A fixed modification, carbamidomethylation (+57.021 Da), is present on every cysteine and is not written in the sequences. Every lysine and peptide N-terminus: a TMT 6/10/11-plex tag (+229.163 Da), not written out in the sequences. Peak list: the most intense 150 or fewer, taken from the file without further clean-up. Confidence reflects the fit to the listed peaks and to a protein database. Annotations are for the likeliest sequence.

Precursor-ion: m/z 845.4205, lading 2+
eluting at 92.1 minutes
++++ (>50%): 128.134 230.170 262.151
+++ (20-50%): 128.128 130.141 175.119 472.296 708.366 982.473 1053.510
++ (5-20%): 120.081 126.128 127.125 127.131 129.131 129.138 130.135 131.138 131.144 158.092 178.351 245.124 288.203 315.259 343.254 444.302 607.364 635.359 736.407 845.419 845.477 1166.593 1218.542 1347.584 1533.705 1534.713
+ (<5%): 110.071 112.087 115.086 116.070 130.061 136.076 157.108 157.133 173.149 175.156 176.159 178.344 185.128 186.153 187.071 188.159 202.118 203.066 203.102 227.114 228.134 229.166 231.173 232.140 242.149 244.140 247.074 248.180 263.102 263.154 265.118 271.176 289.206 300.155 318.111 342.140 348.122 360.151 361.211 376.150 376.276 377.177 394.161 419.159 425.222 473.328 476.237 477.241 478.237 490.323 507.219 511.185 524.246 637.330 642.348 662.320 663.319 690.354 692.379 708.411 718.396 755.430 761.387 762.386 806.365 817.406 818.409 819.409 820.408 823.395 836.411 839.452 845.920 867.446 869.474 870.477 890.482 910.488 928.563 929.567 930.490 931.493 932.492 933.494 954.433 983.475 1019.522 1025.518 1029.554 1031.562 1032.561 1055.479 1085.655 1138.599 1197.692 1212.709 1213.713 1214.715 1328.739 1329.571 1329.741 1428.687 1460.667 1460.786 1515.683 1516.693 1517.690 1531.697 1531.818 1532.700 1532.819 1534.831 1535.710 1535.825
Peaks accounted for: 175.119 (y1 +R) | 262.151 (y2 +S) | 377.177 (y3 +D) | 524.246 (y4 +F) | 637.330 (y5 +L) | 708.366 (y6 +A) | 823.395 (y7 +D) | 954.433 (y8 +M) | 1055.479 (y9 +T) | 1218.542 (y10 +Y) | 1347.584 (y11 +E) | 343.254 (b1 +L) | 472.296 (b2 +E) | 635.359 (b3 +Y) | 736.407 (b4 +T) | 867.446 (b5 +M) | 982.473 (b6 +D) | 1053.510 (b7 +A) | 1166.593 (b8 +L) | 1428.687 (b10 +FD) | 157.108 (y1-18) | 158.092 (y1-17) | 244.140 (y2-18) | 245.124 (y2-17) | 360.151 (y3-17) | 507.219 (y4-17) | 690.354 (y6-18) | 806.365 (y7-17) | 1329.571 (y11-18) | 718.396 (b4-18) | 315.259 (a1) | 444.302 (a2) | 607.364 (a3) | 708.411 (a4) | 839.452 (a5) | 1025.518 (a7) | 1138.599 (a8) | 836.411 (precursor-18^2+) | 845.419 (precursor^2+) | 157.133 (internal AL-28) | 185.128 (internal AL) | 187.071 (internal DA) | 203.066 (internal DS) | 247.074 (internal MD) | 263.102 (internal FD) | 265.118 (internal YT) | 300.155 (internal DAL) | 318.111 (internal MDA) | 348.122 (internal TMD) | 376.150 (internal EYT-18) | 394.161 (internal EYT) | 419.159 (internal TMDA) | 511.185 (internal YTMD) | 112.087 (R-17 immonium) | 120.081 (F immonium) | 136.076 (Y immonium) | 230.170 (whole tag) | 126.128 (reporter ion) | 127.125 (reporter ion) | 127.131 (reporter ion) | 128.128 (reporter ion) | 128.134 (reporter ion) | 129.131 (reporter ion) | 129.138 (reporter ion) | 130.135 (reporter ion) | 130.141 (reporter ion) | 131.138 (reporter ion) | 131.144 (reporter ion) | 231.173 (whole tag isotope) | 263.154 (y2 isotope) | 845.920 (precursor^2+ isotope) | 983.475 (b6 isotope)
Candidate peptides: {"LEYTMDALFDSR": "very high, 99%"}
PTMs: only the fixed ones | Calculated mass: 1688.8283 Da | Error: -1.1 ppm | Share of listed intensity explained: 78% | Cleavages seen: 11 of 11 | Observed mass: 1688.826 Da

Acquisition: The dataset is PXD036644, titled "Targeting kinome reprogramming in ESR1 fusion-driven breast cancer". Organisms in this study: Homo sapiens and Mus musculus. The sample: material: patient-derived xenograft tumor; clinical group: ER-positive breast cancer; fraction: 05. The digesting enzyme was trypsin. Spectra were recorded on LTQ Orbitrap using HCD fragmentation.